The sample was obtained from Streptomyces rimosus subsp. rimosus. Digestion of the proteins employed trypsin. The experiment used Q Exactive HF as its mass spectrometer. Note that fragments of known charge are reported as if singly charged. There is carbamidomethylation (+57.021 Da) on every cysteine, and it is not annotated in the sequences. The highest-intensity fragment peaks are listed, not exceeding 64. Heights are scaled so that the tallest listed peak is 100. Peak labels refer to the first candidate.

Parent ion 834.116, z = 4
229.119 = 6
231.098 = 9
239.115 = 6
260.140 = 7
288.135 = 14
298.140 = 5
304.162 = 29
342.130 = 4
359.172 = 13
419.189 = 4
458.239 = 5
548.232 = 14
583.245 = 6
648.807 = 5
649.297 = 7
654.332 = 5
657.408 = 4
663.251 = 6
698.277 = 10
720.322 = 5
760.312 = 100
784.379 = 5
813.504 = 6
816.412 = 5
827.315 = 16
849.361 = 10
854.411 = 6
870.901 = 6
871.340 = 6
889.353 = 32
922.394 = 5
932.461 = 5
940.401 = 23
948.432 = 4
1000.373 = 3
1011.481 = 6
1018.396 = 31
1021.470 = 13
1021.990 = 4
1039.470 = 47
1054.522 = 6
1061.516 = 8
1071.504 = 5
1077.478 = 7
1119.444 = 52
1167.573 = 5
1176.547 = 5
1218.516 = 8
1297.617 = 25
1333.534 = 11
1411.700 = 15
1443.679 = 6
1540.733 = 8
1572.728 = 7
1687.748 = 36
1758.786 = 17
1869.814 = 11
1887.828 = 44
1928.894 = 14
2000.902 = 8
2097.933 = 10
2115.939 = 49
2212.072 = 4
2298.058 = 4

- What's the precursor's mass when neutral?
  Evaluating 4 × (m/z − 1.00728) gives 3332.435 Da.

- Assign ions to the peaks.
  304.162 y2 +ER
419.189 y3 +D
548.232 y4 +E
663.251 y5 +D
760.312 y6 +P
889.353 y7 +E
1018.396 y8 +E
1119.444 y9 +T
1218.516 y10 +V
1333.534 y11 +D
239.115 b2 +HT
583.245 b6
698.277 b7 +D
827.315 b8 +E
940.401 b9 +L
1039.470 b10 +V
1167.573 b11 +K
648.807 b12++ +E
1443.679 b13 +F
1572.728 b14 +E
1687.748 b15 +D
1758.786 b16 +A
1887.828 b17 +E
2000.902 b18 +L
2115.939 b19 +D
871.340 y7-H2O
922.394 b9-H2O
1021.470 b10-H2O
1869.814 b17-H2O
2097.933 b19-H2O
2298.058 b21-H2O
1011.481 a10
229.119 internal-LD
231.098 internal-TE
342.130 internal-EPD

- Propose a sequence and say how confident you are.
  HTDSAADELVKEFEDAELDVTEEPDEDER
P(correct): 99%
Not ruled out: nothing close

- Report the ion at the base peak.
  The m/z 760.312 peak is y6, meaning the last 6 residues (PDEDER), charge 1+.

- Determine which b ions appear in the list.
  b2, b6, b7, b8, b9, b10, b11, b12, b13, b14, b15, b16, b17, b18 and b19.

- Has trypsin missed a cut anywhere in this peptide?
  1 altogether: after K11.

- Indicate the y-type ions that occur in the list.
  y2, y3, y4, y5, y6, y7, y8, y9, y10 and y11.